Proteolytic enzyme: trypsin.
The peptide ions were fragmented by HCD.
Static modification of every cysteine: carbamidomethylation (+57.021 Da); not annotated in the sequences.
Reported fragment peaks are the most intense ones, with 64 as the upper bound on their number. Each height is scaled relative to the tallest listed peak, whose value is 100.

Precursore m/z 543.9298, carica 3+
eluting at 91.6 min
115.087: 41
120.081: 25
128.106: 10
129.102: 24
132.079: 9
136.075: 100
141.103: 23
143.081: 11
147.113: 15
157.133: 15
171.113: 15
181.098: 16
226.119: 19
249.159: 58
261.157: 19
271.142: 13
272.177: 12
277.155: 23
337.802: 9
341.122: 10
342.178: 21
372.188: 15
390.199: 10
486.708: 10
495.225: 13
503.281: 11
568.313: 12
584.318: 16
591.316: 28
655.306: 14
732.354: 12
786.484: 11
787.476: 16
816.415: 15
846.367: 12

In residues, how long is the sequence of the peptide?
Its length is 14 residues.

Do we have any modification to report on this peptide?
Yes. Modification entry: carbamylation on the N-terminus.

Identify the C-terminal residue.
Lysine, i.e. K.

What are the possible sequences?
(carb)-VQALEEANNDLENK
Confidence: high, 90%

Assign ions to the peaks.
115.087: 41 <a1>
120.081: 25 <?>
128.106: 10 <?>
129.102: 24 <y1-H2O>
132.079: 9 <?>
136.075: 100 <?>
141.103: 23 <?>
143.081: 11 <b1>
147.113: 15 <y1>
157.133: 15 <?>
171.113: 15 <?>
181.098: 16 <?>
226.119: 19 <?>
249.159: 58 <?>
261.157: 19 <y2>
271.142: 13 <b2>
272.177: 12 <?>
277.155: 23 <?>
337.802: 9 <?>
341.122: 10 <?>
342.178: 21 <b3>
372.188: 15 <y3-H2O>
390.199: 10 <y3>
486.708: 10 <?>
495.225: 13 <?>
503.281: 11 <y4>
568.313: 12 <?>
584.318: 16 <?>
591.316: 28 <?>
655.306: 14 <?>
732.354: 12 <y6>
786.484: 11 <?>
787.476: 16 <?>
816.415: 15 <?>
846.367: 12 <?>

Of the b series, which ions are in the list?
b1, b2 and b3.

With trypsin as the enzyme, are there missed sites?
The peptide contains none.